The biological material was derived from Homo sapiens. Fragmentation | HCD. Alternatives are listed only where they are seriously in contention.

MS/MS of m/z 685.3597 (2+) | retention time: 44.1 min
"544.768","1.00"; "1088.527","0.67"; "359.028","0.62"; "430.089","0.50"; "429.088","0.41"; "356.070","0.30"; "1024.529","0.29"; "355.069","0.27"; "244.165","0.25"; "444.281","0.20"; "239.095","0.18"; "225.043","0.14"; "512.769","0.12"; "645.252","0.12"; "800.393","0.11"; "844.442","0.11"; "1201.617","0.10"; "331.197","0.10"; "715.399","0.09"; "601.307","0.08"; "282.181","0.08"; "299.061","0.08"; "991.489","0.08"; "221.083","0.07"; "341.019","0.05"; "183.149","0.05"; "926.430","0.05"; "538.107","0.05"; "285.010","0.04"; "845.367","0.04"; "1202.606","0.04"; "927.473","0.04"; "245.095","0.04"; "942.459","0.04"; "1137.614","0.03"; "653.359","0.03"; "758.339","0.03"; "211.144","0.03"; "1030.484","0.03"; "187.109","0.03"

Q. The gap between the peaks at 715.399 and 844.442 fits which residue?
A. The distance between the peaks is 129.043, which fits the residue mass of glutamate (E), 129.043.

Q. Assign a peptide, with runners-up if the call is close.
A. APLPM[+15.9949]EGVDISPK
Assignment confidence: near certain

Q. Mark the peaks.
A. 183.149: internal PL-28, 211.144: internal PL, 244.165: y(2), 245.095: internal PM[+15.9949], 282.181: b(3), 331.197: y(3), 444.281: y(4), 512.769: y(10)-64(2+), 544.768: y(10)(2+), 601.307: y(11)(2+), 645.252: internal PM[+15.9949]EGVD, 653.359: precursor-64(2+), 715.399: y(7), 844.442: y(8), 926.430: b(9), 927.473: y(9)-64, 1024.529: y(10)-64, 1088.527: y(10), 1137.614: y(11)-64, 1201.617: y(11)

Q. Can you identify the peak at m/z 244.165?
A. The ion at m/z 244.165 is y(2), corresponding to the last 2 residues (PK), charge 1+.

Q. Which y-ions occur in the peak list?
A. y2, y3, y4, y7, y8, y10 and y11.